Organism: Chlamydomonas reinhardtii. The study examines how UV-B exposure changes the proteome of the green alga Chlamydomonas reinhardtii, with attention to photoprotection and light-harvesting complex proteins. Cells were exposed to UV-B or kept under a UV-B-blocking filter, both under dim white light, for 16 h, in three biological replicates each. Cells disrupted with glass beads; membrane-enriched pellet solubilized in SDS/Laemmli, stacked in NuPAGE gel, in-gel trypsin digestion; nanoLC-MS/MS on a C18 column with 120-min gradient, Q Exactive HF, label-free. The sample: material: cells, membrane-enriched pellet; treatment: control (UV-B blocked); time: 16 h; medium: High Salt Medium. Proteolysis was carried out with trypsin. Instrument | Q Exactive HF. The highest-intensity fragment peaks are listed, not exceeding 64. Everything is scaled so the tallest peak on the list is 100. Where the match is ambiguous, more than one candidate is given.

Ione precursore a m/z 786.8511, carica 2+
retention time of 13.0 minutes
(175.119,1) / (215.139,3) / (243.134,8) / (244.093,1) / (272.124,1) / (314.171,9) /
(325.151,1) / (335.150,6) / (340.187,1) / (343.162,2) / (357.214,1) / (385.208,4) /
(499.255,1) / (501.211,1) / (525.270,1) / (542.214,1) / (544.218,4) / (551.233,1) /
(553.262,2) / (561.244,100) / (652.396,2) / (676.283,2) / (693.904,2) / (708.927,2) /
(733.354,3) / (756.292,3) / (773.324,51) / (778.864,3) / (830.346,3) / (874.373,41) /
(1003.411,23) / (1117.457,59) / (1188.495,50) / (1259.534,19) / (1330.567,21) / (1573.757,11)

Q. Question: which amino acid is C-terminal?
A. Arginine, written R.

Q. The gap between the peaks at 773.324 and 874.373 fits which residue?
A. Gap 101.049: threonine (T), residue mass 101.048.

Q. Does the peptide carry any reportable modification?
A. Reportable modification: yes; carbamidomethylation on C13.

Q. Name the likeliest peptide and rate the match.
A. {"LEAAANETPDPEC(cam)R": 0.99}

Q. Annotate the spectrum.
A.
y1	175.119
a2	215.139
b2	243.134
int(NE)	244.093
int(EAA)	272.124
b3	314.171
y2	335.150
int(EAAA)	343.162
a4	357.214
b4	385.208
y4-NH3	544.218
b6-NH3	553.262
y4	561.244
y6-NH3	756.292
y6	773.324
y7	874.373
y8	1003.411
y9	1117.457
y10	1188.495
y11	1259.534
y12	1330.567

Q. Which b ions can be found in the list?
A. b2, b3 and b4.